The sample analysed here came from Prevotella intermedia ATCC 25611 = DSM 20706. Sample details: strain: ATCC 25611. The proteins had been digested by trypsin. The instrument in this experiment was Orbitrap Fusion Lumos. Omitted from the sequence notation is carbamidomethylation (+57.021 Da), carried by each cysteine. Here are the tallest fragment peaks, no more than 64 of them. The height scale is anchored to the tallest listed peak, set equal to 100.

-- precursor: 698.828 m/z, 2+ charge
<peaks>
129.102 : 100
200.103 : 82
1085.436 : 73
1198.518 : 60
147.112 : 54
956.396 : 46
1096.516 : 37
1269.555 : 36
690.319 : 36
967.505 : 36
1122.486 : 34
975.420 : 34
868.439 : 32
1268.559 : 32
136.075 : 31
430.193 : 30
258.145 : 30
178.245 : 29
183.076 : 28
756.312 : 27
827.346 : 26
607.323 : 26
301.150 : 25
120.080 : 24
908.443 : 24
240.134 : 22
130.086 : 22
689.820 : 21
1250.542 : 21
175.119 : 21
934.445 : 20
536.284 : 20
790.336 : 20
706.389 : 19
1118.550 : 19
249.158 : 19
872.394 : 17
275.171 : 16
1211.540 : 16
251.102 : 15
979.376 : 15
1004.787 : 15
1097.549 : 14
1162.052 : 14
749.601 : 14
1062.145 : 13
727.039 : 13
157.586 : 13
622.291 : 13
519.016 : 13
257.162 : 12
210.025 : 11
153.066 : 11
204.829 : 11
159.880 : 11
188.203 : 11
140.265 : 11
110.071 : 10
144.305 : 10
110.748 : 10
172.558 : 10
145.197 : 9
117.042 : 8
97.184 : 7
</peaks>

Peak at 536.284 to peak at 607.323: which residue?
Taking the difference yields 71.039, in agreement with alanine (A), residue mass 71.037.

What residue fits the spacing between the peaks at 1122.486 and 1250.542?
Peak-to-peak difference 128.056; matches glutamine (Q), residue mass 128.059.

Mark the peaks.
imm(F) at 120.080; y1-H2O at 129.102; y1-NH3 at 130.086; y1 at 147.112; y2-H2O at 257.162; y2-NH3 at 258.145; y2 at 275.171; b3 at 301.150; y5 at 536.284; y6 at 607.323; parent-H2O 2+ at 689.820; parent-NH3 2+ at 690.319; y7 at 706.389; b8 at 790.336; y9 at 908.443; b11 at 975.420; y11 at 1096.516; b12 at 1122.486; y12 at 1211.540; b13 at 1250.542; y13 at 1268.559; y13 iso1 at 1269.555

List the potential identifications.
1) KGDGMSDVAGGFQK [0.99]